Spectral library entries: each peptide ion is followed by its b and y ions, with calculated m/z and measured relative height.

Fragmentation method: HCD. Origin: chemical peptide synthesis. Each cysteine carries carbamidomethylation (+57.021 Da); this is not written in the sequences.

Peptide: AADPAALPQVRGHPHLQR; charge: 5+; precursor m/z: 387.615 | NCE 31
143.081 14 b2
175.119 18 y1
258.108 24 b3
277.164 40 y4++
282.156 5 y7+++
303.178 12 y2
325.690 69 y5++
355.161 28 b4
409.899 1 y10+++
416.262 50 y3
426.198 23 b5
442.250 100 y11+++
479.944 4 y12+++
497.235 34 b6
500.781 1 y8++
550.315 18 y9++
553.320 31 y4
614.344 26 y10++
650.373 31 y5
662.871 77 y11++
719.413 3 y12++
754.931 3 y13++
844.454 4 y7

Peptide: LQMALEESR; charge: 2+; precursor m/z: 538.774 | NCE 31
175.119 3 y1
242.150 38 b2
262.151 8 y2
391.194 7 y3
520.236 14 y4
633.320 18 y5
704.357 35 y6
835.398 100 y7
963.456 4 y8

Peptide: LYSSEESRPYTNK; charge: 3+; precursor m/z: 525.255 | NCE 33
147.113 14 y1
261.156 11 y2
277.155 12 b2
362.203 5 y3
364.187 1 b3
433.230 5 y7++
497.751 4 y8++
525.267 16 y4
562.273 7 y9++
605.789 20 y10++
622.320 9 y5
649.305 100 y11++
730.836 29 y12++
778.421 2 y6
865.453 9 y7
994.495 7 y8
1123.538 5 y9
1210.570 3 y10
1297.602 2 y11

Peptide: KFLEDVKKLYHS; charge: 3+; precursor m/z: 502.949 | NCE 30
106.050 21 y1
243.109 24 y2
276.171 6 b2
324.179 9 y5++
388.227 24 y6++
406.172 11 y3
437.761 99 y7++
494.795 7 b8++
495.274 14 y8++
519.256 16 y4
559.796 14 y9++
616.338 54 y10++
632.869 4 b10++
633.324 56 b5
647.351 50 y5
689.872 100 y11++
732.393 9 b6
775.446 13 y6
860.488 6 b7
874.515 4 y7
989.541 6 y8

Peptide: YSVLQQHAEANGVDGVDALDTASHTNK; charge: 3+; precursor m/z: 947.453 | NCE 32
147.113 23 y1
251.103 42 b2
261.156 19 y2
350.171 27 b3
362.203 31 y3
437.207 8 y8++
463.255 13 b4
499.262 35 y4
528.759 8 b9++
529.267 13 y10++
586.294 50 y5
586.781 10 y11++
591.314 6 b5
621.299 12 b11++
636.315 6 y12++
649.810 37 b12++
657.331 33 y6
664.826 13 y13++
699.344 6 b13++
719.372 6 b6
722.339 12 y14++
758.379 58 y7
785.368 19 b15++
856.431 29 b7
873.406 100 y8
892.416 13 b17++
927.468 17 b8
986.490 58 y9
1056.511 37 b9
1057.527 69 y10
1061.493 6 y21++
1127.548 23 b10
1172.554 96 y11
1241.591 27 b11
1271.623 15 y12
1298.612 29 b12
1328.644 37 y13
1397.681 15 b13
1443.671 37 y14
1512.708 6 b14
1569.729 10 b15
1668.798 6 b16

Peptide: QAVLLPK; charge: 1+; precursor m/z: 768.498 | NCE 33
147.113 8 y1
200.103 31 b2
244.166 66 y2
299.171 100 b3
357.250 24 y3
412.255 79 b4
470.334 10 y4
525.340 17 b5
569.402 5 y5

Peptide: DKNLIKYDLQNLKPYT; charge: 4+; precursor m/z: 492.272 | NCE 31
120.066 100 y1
244.129 23 b2
283.129 11 y2
356.721 4 b6++
358.172 14 b3
380.182 42 y3
438.253 8 b7++
471.256 34 b4
486.937 8 b12+++
495.766 93 b8++
508.277 49 y4
552.308 28 b9++
561.986 4 b14+++
584.340 38 b5
616.338 31 b10++
621.361 23 y5
673.359 14 b11++
712.435 5 b6
729.901 4 b12++
735.404 24 y6
990.525 9 b8
1103.609 5 b9

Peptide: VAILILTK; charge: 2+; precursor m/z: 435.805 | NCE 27
147.113 5 y1
171.113 64 b2
248.160 19 y2
284.197 13 b3
350.752 11 y6++
361.245 24 y3
397.281 4 b4
474.329 36 y4
510.365 1 b5
587.413 63 y5
700.497 100 y6
771.534 63 y7

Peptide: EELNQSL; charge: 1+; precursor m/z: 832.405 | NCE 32
132.102 11 y1
219.134 5 y2
259.092 100 b2
347.193 17 y3
372.177 32 b3
461.235 5 y4
486.219 27 b4
614.278 18 b5
701.310 5 b6

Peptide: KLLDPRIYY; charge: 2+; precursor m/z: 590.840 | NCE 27
182.081 2 y1
242.186 5 b2
355.270 4 b3
470.297 24 b4
500.303 4 b8++
711.382 100 y5
826.409 6 y6
939.493 22 y7
999.599 1 b8
1052.578 20 y8

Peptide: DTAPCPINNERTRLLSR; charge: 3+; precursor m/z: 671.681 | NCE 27
175.119 9 y1
217.082 19 b2
288.119 2 b3
451.288 9 y7++
629.852 2 y10++
734.921 35 y12++
814.936 12 y13++
863.462 100 y14++
898.981 12 y15++
919.963 2 b16++